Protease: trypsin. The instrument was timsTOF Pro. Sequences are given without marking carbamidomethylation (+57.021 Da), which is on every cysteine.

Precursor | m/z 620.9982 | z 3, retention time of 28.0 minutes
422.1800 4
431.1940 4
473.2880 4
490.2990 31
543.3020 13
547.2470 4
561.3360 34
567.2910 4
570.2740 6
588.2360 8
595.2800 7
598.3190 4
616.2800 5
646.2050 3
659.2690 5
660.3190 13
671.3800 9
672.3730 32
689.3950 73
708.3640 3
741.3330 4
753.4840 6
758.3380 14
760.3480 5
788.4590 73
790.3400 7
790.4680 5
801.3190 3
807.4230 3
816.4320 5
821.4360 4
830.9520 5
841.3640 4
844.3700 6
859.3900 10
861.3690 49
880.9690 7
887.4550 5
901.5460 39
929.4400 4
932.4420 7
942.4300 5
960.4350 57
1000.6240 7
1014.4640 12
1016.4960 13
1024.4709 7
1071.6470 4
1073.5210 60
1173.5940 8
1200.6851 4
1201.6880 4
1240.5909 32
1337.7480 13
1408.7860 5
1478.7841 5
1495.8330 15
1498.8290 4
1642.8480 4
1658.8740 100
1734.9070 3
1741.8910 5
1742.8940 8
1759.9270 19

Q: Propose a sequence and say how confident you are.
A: TTYSAHEAVLVQAPVFK, probability 99%

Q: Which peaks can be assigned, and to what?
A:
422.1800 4 b8-18^2
431.1940 4 n/a
473.2880 4 n/a
490.2990 31 y4
543.3020 13 n/a
547.2470 4 n/a
561.3360 34 y5
567.2910 4 n/a
570.2740 6 n/a
588.2360 8 n/a
595.2800 7 n/a
598.3190 4 n/a
616.2800 5 n/a
646.2050 3 n/a
659.2690 5 n/a
660.3190 13 n/a
671.3800 9 n/a
672.3730 32 y6-17
689.3950 73 y6
708.3640 3 n/a
741.3330 4 n/a
753.4840 6 n/a
758.3380 14 n/a
760.3480 5 n/a
788.4590 73 y7
790.3400 7 b7
790.4680 5 n/a
801.3190 3 n/a
807.4230 3 n/a
816.4320 5 n/a
821.4360 4 y15-17^2
830.9520 5 n/a
841.3640 4 n/a
844.3700 6 n/a
859.3900 10 n/a
861.3690 49 b8
880.9690 7 n/a
887.4550 5 n/a
901.5460 39 y8
929.4400 4 n/a
932.4420 7 a9
942.4300 5 b9-18
960.4350 57 b9
1000.6240 7 n/a
1014.4640 12 n/a
1016.4960 13 n/a
1024.4709 7 n/a
1071.6470 4 y10
1073.5210 60 b10
1173.5940 8 n/a
1200.6851 4 y11
1201.6880 4 y11 M+1
1240.5909 32 n/a
1337.7480 13 y12
1408.7860 5 y13
1478.7841 5 y14-17
1495.8330 15 n/a
1498.8290 4 n/a
1642.8480 4 n/a
1658.8740 100 y15
1734.9070 3 n/a
1741.8910 5 n/a
1742.8940 8 y16-17
1759.9270 19 y16

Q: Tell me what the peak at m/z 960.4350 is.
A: m/z 960.4350 is b9: the first 9 residues (TTYSAHEAV), charge 1+.

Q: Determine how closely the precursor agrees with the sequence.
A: The error is -2.9 ppm, given a calculated m/z of 621.0000.